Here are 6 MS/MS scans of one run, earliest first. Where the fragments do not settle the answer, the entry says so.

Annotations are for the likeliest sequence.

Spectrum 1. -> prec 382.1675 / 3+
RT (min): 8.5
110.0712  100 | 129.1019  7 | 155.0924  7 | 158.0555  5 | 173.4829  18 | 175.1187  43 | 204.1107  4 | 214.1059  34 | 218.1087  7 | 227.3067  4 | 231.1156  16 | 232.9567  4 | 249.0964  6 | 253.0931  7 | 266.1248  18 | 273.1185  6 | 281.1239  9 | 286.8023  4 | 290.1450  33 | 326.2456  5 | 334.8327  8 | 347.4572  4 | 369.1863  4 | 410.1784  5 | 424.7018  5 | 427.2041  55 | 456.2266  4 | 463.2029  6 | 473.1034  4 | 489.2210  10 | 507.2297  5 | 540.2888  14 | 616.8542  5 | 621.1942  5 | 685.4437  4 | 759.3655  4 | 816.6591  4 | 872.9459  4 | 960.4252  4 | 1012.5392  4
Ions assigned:
- 110.0712: H immonium
- 175.1187: y1
- 214.1059: y3(2+)
- 249.0964: b2-NH3
- 253.0931: internal HD
- 266.1248: b2
- 273.1185: y2-NH3
- 290.1450: y2
- 410.1784: y3-NH3
- 427.2041: y3
- 507.2297: b5-H3PO4
- 540.2888: y4
Candidate sequences:
#1 HQT[+79.9663]SALHDR: 0.65
#2 HQTS[+79.9663]ALHDR: 0.35
Organism: Alicyclobacillus acidoterrestris | Precursor neutral mass: 1143.481 Da

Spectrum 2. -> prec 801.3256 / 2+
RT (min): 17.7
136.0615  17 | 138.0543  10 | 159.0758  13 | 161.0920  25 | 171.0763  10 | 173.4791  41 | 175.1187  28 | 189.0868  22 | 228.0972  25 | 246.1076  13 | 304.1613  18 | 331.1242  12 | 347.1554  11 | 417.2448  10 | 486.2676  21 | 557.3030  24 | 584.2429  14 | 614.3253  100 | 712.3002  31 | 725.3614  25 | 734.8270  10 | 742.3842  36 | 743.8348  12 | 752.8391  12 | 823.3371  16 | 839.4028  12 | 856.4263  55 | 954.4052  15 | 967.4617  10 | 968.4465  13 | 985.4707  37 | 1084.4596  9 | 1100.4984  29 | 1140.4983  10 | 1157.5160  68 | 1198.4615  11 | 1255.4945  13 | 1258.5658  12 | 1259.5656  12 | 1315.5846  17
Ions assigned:
- 159.0758: internal GT
- 161.0920: a2
- 171.0763: b2-H2O
- 175.1187: y1
- 189.0868: b2
- 228.0972: b3-H2O
- 246.1076: b3
- 304.1613: y2
- 331.1242: internal GTGD
- 347.1554: b4
- 417.2448: y3
- 486.2676: y4-H3PO4
- 557.3030: y5-H3PO4
- 584.2429: y4
- 614.3253: y6-H3PO4
- 712.3002: y6
- 742.3842: y7-H3PO4
- 823.3371: y7-NH3
- 856.4263: y8-H3PO4
- 954.4052: y8
- 985.4707: y9-H3PO4
- 1100.4984: y10-H3PO4
- 1157.5160: y11-H3PO4
- 1198.4615: y10
- 1255.4945: y11
- 1258.5658: y12-H3PO4
- 1259.5656: y12-H3PO4 isotope
- 1315.5846: y13-H3PO4
Candidate sequences:
#1 TSGTGDENQGAS[+79.9663]LER: 0.99
Elemental formula: C58H97N20O31P | Calculated monoisotopic mass: 1600.6366 Da | Organism: Alicyclobacillus acidoterrestris | Precursor neutral mass: 1600.637 Da

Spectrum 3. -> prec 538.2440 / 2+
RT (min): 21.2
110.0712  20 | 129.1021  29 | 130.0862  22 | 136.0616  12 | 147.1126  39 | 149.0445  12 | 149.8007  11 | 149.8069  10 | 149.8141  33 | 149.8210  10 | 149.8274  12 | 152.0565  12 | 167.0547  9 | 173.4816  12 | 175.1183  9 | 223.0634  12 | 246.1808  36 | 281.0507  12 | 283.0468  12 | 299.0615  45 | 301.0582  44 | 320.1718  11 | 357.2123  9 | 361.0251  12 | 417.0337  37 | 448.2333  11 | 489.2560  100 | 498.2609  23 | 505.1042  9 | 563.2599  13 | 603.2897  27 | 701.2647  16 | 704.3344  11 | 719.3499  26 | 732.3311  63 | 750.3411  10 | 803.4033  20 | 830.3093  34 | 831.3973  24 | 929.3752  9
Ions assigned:
- 129.1021: y1-H2O
- 130.0862: y1-NH3
- 147.1126: y1
- 246.1808: y2
- 320.1718: b2
- 357.2123: y3-H2O
- 489.2560: p-H3PO4(2+)
- 603.2897: b5-H3PO4
- 701.2647: b5
- 732.3311: b6-H3PO4
- 830.3093: b6
- 831.3973: b7-H3PO4
- 929.3752: b7
Candidate sequences:
#1 RYS[+79.9663]VDEVK: 0.99
Elemental formula: C43H71N12O18P | Calculated monoisotopic mass: 1074.4747 Da | Organism: Alicyclobacillus acidoterrestris | Precursor neutral mass: 1074.473 Da

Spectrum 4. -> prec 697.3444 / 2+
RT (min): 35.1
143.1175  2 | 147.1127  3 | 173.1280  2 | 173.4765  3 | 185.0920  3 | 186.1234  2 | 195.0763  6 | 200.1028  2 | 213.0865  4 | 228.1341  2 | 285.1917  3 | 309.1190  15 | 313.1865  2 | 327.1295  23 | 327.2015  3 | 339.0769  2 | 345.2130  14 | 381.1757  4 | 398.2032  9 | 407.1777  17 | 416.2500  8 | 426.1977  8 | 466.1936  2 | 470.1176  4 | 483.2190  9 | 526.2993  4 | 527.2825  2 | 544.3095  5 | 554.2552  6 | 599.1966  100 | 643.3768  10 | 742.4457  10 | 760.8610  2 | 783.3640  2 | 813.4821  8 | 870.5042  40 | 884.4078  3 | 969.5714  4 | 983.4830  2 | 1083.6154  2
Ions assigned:
- 147.1127: y1
- 200.1028: internal QA
- 213.0865: b2-H3PO4
- 228.1341: internal VQ
- 313.1865: y6-H2O(2+)
- 327.1295: b3-H3PO4
- 327.2015: y3-H2O
- 345.2130: y3
- 398.2032: internal QAPT
- 416.2500: y4
- 426.1977: b4-H3PO4
- 483.2190: b5-H3PO4
- 526.2993: y5-H2O
- 527.2825: y5-NH3
- 544.3095: y5
- 554.2552: b6-H3PO4
- 643.3768: y6
- 742.4457: y7
- 813.4821: y8
- 870.5042: y9
- 969.5714: y10
- 1083.6154: y11
Candidate sequences:
#1 [+42.0106]-S[+79.9663]TNVGAVVQAPTK: 0.45
#2 [+42.0106]-ST[+79.9663]NVGAVVQAPTK: 0.45
Organism: Alicyclobacillus acidoterrestris | Precursor neutral mass: 1392.674 Da

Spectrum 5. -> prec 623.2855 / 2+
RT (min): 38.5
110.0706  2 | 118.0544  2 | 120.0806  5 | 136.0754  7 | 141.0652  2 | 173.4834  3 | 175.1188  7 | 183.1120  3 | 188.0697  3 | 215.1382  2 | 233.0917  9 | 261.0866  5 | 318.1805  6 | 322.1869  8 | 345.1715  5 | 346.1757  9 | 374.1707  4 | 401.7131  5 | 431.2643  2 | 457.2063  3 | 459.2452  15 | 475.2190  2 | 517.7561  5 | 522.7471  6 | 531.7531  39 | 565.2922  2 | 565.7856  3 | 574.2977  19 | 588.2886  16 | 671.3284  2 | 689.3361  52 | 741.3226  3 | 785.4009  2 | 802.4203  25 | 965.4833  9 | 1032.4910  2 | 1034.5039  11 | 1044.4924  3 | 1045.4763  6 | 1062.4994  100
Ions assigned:
- 110.0706: H immonium
- 120.0806: F immonium
- 136.0754: Y immonium
- 175.1188: y1
- 183.1120: b2-H3PO4
- 215.1382: internal LT
- 322.1869: y2
- 345.1715: y5(2+)
- 346.1757: b3-H3PO4
- 401.7131: y6(2+)
- 459.2452: y3
- 517.7561: y8-H3PO4(2+)
- 574.2977: p-H3PO4(2+)
- 588.2886: y4
- 671.3284: y5-H2O
- 689.3361: y5
- 785.4009: y6-NH3
- 802.4203: y6
- 965.4833: y7
- 1034.5039: y8-H3PO4
Candidate sequences:
#1 IS[+79.9663]YLTEHFR: 0.99
Elemental formula: C54H81N14O18P | Calculated monoisotopic mass: 1244.5591 Da | Organism: Alicyclobacillus acidoterrestris | Precursor neutral mass: 1244.556 Da

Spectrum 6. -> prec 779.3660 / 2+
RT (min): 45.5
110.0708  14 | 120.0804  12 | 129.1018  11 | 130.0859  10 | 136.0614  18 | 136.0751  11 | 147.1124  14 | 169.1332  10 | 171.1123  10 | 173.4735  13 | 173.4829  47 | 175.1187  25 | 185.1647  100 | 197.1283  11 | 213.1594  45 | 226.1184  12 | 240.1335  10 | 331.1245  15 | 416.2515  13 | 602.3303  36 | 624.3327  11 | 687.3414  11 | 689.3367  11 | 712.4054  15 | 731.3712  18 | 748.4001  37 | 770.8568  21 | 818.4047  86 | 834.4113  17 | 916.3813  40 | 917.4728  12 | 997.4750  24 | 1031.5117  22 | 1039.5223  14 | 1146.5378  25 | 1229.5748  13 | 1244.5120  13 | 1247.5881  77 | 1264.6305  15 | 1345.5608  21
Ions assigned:
- 129.1018: y1-H2O
- 130.0859: y1-NH3
- 147.1124: y1
- 185.1647: a2
- 213.1594: b2
- 331.1245: internal TDN
- 416.2515: y4-H3PO4
- 602.3303: y5-H3PO4
- 624.3327: b6-H2O
- 731.3712: y6-H3PO4
- 770.8568: p-NH3(2+)
- 818.4047: y7-H3PO4
- 916.3813: y7
- 917.4728: y8-H3PO4
- 1031.5117: y9-H3PO4
- 1146.5378: y10-H3PO4
- 1244.5120: y10
- 1247.5881: y11-H3PO4
- 1345.5608: y11
Candidate sequences:
#1 LVTDNVSEWS[+79.9663]SLK: 0.75
#2 LVTDNVSEWSS[+79.9663]LK: 0.25
Organism: Alicyclobacillus acidoterrestris | Precursor neutral mass: 1556.717 Da

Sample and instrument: Material from Alicyclobacillus acidoterrestris was analysed. Experimental condition: material: cells; medium: AAM medium. The protease here was trypsin. Spectra were recorded on Q Exactive HF using HCD fragmentation.